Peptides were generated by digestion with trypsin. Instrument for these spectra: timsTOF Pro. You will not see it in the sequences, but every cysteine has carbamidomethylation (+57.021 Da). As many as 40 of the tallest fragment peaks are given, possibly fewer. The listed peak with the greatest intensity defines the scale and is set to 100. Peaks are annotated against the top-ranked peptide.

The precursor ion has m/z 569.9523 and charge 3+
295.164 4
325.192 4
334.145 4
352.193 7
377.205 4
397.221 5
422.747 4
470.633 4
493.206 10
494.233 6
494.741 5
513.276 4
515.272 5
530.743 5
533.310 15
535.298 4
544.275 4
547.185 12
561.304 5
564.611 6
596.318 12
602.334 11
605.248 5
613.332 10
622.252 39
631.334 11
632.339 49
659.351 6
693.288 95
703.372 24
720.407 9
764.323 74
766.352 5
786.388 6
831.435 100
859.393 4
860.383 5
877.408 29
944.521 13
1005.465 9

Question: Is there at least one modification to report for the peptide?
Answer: No.

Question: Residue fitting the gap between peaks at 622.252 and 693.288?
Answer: A residue mass of 71.037, that of alanine (A), matches the observed gap of 71.036.

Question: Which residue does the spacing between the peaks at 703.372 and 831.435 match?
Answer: A difference of 128.063 is observed; it matches glutamine (Q), residue mass 128.059.

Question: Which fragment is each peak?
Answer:
493.21	y4
622.25	y5
693.29	y6
764.32	y7
877.41	y8
1005.47	y9
561.30	b5
632.34	b6
703.37	b7
352.19	b7^2+
831.44	b8
944.52	b9
859.39	y8-18
860.38	y8-17
494.23	y9-18^2+
544.28	b5-17
533.31	a5

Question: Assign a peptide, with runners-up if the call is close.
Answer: KSTPFAAQIAAEDCAK [99%]

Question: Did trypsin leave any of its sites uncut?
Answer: Total missed: 1 (after K1).

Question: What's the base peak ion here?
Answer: That peak, m/z 831.435, is b8: the first 8 residues (KSTPFAAQ), charge 1+.

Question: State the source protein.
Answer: Small ribosomal subunit protein uS11 (rpsK, Q57CT1), residues 57 to 72.